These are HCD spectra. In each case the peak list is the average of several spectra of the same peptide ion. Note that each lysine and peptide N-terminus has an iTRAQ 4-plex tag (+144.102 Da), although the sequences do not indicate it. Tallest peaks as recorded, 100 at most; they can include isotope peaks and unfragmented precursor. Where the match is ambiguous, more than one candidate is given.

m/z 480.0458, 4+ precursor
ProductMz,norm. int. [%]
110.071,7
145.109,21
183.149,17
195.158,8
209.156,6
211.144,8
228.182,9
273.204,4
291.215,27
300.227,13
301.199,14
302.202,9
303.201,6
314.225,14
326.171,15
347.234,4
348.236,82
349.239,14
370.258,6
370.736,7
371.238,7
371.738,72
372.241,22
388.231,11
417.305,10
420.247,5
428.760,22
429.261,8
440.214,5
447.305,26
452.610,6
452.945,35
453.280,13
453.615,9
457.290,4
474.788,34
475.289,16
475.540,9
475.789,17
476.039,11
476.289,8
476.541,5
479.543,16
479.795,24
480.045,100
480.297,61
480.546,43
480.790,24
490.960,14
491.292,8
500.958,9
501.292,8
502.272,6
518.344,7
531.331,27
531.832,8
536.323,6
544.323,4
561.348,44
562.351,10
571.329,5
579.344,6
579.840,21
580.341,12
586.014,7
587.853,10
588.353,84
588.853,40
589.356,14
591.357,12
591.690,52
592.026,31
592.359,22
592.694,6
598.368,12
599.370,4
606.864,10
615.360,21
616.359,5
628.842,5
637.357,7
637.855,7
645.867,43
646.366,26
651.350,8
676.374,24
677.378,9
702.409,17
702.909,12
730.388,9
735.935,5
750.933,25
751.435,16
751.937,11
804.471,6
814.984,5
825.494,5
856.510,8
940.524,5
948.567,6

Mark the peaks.
y1 = 291.22, y2 = 348.24, y3 = 447.31, y4 = 561.35, y5 = 676.37, y6 = 948.57, y6^2+ = 474.79, y7^2+ = 531.33, y8^2+ = 588.35, y9^2+ = 645.87, y10^2+ = 702.41, y11^2+ = 750.93, y11^3+ = 500.96, b1 = 417.31, b1^2+ = 209.16, b3^2+ = 314.23, b4^2+ = 371.74, b5 = 856.51, b5^2+ = 428.76, b8^3+ = 452.95, b9^2+ = 735.94, b9^3+ = 490.96, y1-H2O = 273.20, y4-NH3 = 544.32, y8-H2O^2+ = 579.34, y8-NH3^2+ = 579.84, y9-NH3^2+ = 637.36, b5-NH3^2+ = 420.25, p-H2O^4+ = 475.54, p^4+ = 480.05, int PL-CO = 183.15, int PL = 211.14, int PLD = 326.17, int KD = 388.23, int PLDN = 440.21, int KDN = 502.27, int DNIK = 615.36, int PLDNIK = 825.49, tag ion = 145.11, y2 isotope = 349.24, b4^2+ isotope = 372.24, b5^2+ isotope = 429.26, b8^3+ isotope = 453.28, b8^3+ 2nd isotope = 453.62, y6^2+ isotope = 475.29, p-H2O^4+ isotope = 475.79, p-H2O^4+ 2nd isotope = 476.04, p-H2O^4+ 3rd isotope = 476.29, p^4+ isotope = 480.30, p^4+ 2nd isotope = 480.55, p^4+ 3rd isotope = 480.79, b9^3+ isotope = 491.29, y11^3+ isotope = 501.29, y7^2+ isotope = 531.83, y4 isotope = 562.35, y8-NH3^2+ isotope = 580.34, y8^2+ isotope = 588.85, y8^2+ 2nd isotope = 589.36, int DNIK isotope = 616.36, y9-NH3^2+ isotope = 637.86, y9^2+ isotope = 646.37, y5 isotope = 677.38, y10^2+ isotope = 702.91, y11^2+ isotope = 751.44, y11^2+ 2nd isotope = 751.94

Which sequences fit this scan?
KPLDNIKDNVGK
Certainty: 99%
Alternative assignments: none

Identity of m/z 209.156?
The m/z 209.156 peak is b1^2+, meaning the first residue (K), charge 2+.

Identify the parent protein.
Merozoite surface protein 1 (MSP1, Q8I0U8), residues 241 to 252.

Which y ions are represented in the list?
y1, y2, y3, y4, y5, y6, y7, y8, y9, y10 and y11.